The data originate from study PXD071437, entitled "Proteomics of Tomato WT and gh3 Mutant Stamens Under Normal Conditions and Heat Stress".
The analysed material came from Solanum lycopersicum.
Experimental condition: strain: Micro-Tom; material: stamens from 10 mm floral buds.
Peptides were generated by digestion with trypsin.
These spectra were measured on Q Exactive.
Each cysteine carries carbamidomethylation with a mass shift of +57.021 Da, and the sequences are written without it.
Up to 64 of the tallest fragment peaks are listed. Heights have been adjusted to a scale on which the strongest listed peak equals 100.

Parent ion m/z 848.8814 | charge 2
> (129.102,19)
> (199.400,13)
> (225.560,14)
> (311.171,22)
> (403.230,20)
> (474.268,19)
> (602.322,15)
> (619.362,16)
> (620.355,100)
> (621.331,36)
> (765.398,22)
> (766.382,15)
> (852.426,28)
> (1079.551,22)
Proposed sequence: (ac)-MDNSQNLSYQAGQAK 90%
Modified residues: acetylation on the N-terminus
Chemical formula: C69H109N21O27S
Matched intensity: 40%
Ion assignments:
| m/z | ion |
|---|---|
| 852.426 | y8+ |
| 765.398 | y7+ |
| 1079.551 | y10+ |
| 403.230 | y4+ |
| 129.102 | y1-H2O+ |
| 474.268 | y5+ |
| 602.322 | y6+ |